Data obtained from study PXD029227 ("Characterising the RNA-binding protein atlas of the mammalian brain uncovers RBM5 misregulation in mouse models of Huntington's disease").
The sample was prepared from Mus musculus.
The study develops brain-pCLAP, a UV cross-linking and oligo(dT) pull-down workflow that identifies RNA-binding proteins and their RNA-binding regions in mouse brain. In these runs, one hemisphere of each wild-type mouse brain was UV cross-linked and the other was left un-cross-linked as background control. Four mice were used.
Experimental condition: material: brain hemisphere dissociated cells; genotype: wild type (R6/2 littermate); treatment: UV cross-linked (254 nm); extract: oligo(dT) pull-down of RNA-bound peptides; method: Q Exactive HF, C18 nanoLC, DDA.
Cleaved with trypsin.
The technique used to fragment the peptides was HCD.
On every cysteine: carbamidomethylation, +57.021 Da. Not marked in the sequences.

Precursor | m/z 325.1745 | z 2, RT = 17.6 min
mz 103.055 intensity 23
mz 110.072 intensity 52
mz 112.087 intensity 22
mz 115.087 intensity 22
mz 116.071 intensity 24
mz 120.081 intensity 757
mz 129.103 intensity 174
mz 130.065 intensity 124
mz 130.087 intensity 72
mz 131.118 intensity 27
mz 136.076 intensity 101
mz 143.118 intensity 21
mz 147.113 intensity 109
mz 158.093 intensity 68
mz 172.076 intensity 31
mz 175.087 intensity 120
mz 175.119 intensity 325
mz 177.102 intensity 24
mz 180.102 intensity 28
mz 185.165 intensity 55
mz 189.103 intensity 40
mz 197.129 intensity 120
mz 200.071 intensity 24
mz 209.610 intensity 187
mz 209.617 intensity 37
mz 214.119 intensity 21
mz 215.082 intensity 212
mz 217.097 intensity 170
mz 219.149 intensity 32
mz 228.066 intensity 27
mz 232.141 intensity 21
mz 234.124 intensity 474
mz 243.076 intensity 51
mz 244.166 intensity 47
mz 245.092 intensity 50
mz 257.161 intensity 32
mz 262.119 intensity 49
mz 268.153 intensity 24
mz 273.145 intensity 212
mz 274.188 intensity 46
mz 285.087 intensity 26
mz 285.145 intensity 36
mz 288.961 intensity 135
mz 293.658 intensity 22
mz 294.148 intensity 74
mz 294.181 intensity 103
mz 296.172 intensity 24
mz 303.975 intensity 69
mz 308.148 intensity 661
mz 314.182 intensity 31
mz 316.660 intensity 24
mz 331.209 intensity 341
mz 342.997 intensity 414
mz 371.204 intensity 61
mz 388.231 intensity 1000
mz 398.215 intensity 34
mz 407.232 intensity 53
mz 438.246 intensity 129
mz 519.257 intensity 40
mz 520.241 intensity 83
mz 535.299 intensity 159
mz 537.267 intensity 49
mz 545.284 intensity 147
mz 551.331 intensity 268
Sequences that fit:
1. GGFGGVR | 0.95
PTMs: none; Matched intensity: 43%; Protein: Uncharacterized protein (Spata17, Q8C600); Location: 95-101; Protein's organism: Mus musculus; Stretches of unproven order: none
Marked peaks: y4 388.231; F immonium 120.081; a3 234.124; y3 331.209; y1 175.119; y5 535.299; y1-NH3 158.093; y4-NH3 371.204; b3 262.119; y2 274.188; y2-NH3 257.161; y3-NH3 314.182; parent-NH3++ 316.660; y5++ 268.153; R-NH3 immonium 112.087; GGV internal 214.119